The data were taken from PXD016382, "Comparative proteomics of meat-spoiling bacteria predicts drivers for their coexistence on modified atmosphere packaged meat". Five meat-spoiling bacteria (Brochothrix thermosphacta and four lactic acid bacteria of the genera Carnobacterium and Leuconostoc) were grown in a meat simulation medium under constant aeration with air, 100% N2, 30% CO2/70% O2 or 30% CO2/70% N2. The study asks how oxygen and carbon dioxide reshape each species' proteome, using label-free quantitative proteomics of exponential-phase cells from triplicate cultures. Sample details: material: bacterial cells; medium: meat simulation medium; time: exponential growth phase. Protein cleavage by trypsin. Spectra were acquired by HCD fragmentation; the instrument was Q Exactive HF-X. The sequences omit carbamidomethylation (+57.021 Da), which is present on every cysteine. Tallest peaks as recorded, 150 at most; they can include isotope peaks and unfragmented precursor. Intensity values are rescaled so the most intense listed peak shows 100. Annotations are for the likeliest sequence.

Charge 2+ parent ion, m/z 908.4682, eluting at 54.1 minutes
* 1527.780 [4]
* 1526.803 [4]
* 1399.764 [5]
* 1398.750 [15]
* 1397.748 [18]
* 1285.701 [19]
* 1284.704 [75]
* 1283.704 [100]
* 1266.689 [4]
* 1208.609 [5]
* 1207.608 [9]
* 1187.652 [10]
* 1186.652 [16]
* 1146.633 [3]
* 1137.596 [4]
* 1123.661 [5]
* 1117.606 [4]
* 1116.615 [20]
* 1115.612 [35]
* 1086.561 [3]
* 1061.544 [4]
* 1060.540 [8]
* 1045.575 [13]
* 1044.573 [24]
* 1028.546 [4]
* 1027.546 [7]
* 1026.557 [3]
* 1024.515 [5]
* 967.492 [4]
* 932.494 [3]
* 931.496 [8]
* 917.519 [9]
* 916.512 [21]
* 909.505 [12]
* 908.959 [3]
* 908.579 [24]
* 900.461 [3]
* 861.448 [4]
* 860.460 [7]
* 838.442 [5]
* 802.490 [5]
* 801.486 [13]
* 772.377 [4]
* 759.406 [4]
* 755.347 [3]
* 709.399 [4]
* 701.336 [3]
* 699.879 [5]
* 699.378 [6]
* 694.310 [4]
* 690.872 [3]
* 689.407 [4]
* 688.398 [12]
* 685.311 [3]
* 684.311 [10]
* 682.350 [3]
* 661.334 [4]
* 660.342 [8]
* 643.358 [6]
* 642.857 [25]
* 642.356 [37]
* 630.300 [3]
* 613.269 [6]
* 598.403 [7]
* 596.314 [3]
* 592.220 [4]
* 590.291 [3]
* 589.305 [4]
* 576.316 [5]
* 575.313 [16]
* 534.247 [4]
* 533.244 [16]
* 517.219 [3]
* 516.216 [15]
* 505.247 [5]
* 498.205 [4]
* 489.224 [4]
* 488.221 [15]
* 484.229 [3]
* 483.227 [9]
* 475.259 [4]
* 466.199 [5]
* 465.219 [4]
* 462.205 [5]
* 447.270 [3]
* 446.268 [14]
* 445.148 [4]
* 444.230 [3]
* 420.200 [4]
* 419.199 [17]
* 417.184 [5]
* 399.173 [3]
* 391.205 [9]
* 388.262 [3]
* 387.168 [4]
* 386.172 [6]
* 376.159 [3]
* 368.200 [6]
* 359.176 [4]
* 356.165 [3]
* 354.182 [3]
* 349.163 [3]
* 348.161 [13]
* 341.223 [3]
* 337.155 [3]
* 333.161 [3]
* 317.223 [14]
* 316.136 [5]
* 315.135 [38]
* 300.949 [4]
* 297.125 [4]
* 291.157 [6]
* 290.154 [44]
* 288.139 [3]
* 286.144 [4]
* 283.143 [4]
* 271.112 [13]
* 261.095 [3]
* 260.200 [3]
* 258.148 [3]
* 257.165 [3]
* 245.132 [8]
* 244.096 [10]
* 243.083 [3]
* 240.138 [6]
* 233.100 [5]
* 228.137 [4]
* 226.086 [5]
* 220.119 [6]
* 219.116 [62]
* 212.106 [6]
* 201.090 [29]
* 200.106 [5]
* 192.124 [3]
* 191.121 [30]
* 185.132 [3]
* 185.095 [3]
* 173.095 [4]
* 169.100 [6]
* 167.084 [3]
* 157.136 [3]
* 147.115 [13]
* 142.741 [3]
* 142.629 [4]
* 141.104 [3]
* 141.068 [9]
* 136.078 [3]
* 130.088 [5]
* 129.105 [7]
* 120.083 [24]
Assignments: 120.08 is imm(F); 129.11 is y1-H2O; 130.09 is y1-NH3; 141.10 is PA-CO internal; 147.12 is y1; 169.10 is PA internal; 173.10 is AE-CO internal; 191.12 is a2; 192.12 is a2 isotope; 200.11 is AQ internal; 201.09 is AE internal; 212.11 is NP internal; 219.12 is b2; 220.12 is b2 isotope; 226.09 is EN-H2O internal; 240.14 is PAA internal; 244.10 is EN internal; 260.20 is y2; 283.14 is NPA internal; 290.15 is b3; 291.16 is b3 isotope; 297.13 is AEN-H2O internal; 315.14 is AEN internal; 316.14 is AEN internal isotope; 317.22 is y3; 348.16 is FAE internal; 349.16 is FAE internal isotope; 354.18 is NPAA internal; 368.20 is PAAQ internal; 386.17 is AAQD internal; 391.21 is a4; 419.20 is b4; 420.20 is b4 isotope; 446.27 is y4; 447.27 is y4 isotope; 462.21 is FAEN internal; 483.23 is PAAQD internal; 484.23 is PAAQD internal isotope; 505.25 is a5; 516.22 is b5-NH3; 517.22 is b5-NH3 isotope; 533.24 is b5; 534.25 is b5 isotope; 575.31 is y5; 576.32 is y5 isotope; 596.31 is PAAQDL internal; 613.27 is b6-NH3; 630.30 is b6; 642.36 is y12 2+; 642.86 is y12 2+ isotope; 643.36 is y12 2+ 2nd isotope; 684.31 is b7-NH3; 685.31 is b7-NH3 isotope; 688.40 is y6; 689.41 is y6 isotope; 690.87 is y13-NH3 2+; 699.38 is y13 2+; 699.88 is y13 2+ isotope; 701.34 is b7; 755.35 is b8-NH3; 772.38 is b8; 801.49 is y7; 802.49 is y7 isotope; 916.51 is y8; 917.52 is y8 isotope; 1026.56 is y9-H2O; 1027.55 is y9-NH3; 1028.55 is y9-NH3 isotope; 1044.57 is y9; 1045.58 is y9 isotope; 1115.61 is y10; 1116.62 is y10 isotope; 1186.65 is y11; 1187.65 is y11 isotope; 1266.69 is y12-NH3; 1283.70 is y12; 1284.70 is y12 isotope; 1285.70 is y12 2nd isotope; 1397.75 is y13; 1398.75 is y13 isotope; 1399.76 is y13 2nd isotope; 1526.80 is y14
Peptide call: AFAENPAAQDLLEEGIK (0.90)
PTMs: none | Molecular formula: C80H126N20O28 | Calculated monoisotopic mass: 1814.9050 Da | Matched intensity: 76% | Cleavages seen: 15 of 16 | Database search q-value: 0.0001
Likely co-fragmented peptide: EMSDFFEATVANGAEAK (2+), giving 261.10 is b2; 475.26 is y5; 589.31 is y6; 660.34 is y7; 759.41 is y8; 860.46 is y9; 931.50 is y10; 1060.54 is y11; 1207.61 is y12